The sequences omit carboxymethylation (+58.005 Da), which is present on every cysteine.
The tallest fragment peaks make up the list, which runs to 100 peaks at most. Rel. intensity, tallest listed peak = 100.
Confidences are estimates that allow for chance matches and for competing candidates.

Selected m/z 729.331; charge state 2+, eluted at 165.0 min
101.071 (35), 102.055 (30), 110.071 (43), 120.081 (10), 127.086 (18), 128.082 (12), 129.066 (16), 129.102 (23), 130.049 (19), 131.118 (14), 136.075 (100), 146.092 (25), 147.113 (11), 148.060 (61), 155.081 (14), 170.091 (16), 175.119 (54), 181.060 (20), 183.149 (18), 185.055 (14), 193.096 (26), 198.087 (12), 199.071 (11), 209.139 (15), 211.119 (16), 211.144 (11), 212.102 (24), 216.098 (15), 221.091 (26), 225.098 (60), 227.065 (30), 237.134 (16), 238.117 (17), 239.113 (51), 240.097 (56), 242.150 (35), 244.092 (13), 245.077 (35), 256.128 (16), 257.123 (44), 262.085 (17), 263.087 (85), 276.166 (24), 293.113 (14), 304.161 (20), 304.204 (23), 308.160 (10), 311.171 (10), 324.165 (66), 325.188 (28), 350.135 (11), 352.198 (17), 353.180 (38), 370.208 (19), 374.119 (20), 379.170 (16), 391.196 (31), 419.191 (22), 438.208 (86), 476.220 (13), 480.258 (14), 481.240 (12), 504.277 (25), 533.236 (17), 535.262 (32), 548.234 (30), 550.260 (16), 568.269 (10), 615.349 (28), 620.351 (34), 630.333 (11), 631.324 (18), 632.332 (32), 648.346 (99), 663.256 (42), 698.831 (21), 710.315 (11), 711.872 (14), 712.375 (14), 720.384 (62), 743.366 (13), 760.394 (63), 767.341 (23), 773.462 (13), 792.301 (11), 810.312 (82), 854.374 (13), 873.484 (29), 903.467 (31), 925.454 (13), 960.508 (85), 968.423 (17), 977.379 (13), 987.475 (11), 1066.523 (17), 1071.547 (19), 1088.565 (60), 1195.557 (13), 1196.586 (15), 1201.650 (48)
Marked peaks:
| m/z | ion |
|---|---|
| 136.08 | imm(Y) |
| 648.35 | b6 |
| 438.21 | b4 |
| 263.09 | y2 |
| 810.31 | y7 |
| 324.17 | b3 |
| 148.06 | y1 |
| 225.10 | b2 |
| 110.07 | imm(H) |
| 663.26 | internal PTGYED |
| 245.08 | y2-H2O |
| 620.35 | a6 |
| 535.26 | b5 |
| 903.47 | b9 |
| 548.23 | internal PTGYE |
| 102.06 | imm(E) |
| 325.19 | internal NPL |
| 419.19 | internal PTGY |
| 374.12 | y3-H2O |
| 130.05 | y1-H2O |
| 631.32 | b6-NH3 |
| 238.12 | internal PTG-H2O |
| 1066.52 | b10 |
| 256.13 | internal PTG |
| 630.33 | b6-H2O |
| 792.30 | y7-H2O |
| 350.14 | internal GYE |
| 311.17 | internal VNP |
Leading candidate: SHVNPLPTGYEDE, probability 99%
Bond coverage: 9 of 12
Measured neutral mass: 1456.647 Da
Residues whose order the peaks leave open: S1-H2, P7-G9

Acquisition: Species listed for the study: Callithrix jacchus and Mus musculus. Experimental condition: health: normal; time: adult; extract: postsynaptic density fraction. Digest: trypsin. How were the spectra acquired? On Q Exactive HF-X, using HCD.